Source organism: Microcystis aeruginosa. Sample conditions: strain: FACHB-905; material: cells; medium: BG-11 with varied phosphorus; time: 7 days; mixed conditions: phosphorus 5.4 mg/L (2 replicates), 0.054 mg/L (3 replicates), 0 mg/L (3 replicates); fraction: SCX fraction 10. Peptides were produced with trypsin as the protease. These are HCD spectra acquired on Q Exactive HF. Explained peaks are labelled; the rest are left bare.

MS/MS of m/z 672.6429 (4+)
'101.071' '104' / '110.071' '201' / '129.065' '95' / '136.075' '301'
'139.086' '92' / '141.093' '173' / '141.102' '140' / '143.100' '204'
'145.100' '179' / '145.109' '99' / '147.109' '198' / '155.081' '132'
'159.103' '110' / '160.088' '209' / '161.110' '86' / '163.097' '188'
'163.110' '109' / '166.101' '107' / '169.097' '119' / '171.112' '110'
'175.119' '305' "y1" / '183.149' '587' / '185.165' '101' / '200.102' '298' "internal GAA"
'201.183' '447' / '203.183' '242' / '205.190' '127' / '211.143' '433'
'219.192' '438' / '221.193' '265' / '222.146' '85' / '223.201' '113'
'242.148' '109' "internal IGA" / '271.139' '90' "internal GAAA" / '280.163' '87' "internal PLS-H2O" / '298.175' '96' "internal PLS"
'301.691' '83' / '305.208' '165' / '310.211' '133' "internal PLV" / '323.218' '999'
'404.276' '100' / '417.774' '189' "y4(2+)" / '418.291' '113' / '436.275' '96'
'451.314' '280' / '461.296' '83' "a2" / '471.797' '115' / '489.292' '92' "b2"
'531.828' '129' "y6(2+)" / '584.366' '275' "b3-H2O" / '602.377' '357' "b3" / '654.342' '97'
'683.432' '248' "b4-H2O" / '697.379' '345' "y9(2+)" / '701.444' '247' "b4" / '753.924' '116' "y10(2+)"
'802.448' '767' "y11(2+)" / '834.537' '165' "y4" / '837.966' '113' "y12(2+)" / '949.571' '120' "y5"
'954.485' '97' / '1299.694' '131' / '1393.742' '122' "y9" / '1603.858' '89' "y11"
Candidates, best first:
1. (+304.21)-SPLVIGAAAPLSEDIDNIK(+304.21)R	confident, 99%
Modifications: an iTRAQ 8-plex tag on the N-terminus and an iTRAQ 8-plex tag on K19; Elemental formula: C105[13C]14H203N31[15N]2O36; Mass error: -2.0 ppm; Backbone bonds with an ion: 11 of 19; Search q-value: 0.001; Protein: Dihydroorotate dehydrogenase (MAE_38150, B0JPR3); Position in protein: 14-33; Organism: Microcystis aeruginosa; Precursor neutral mass: 2686.542 Da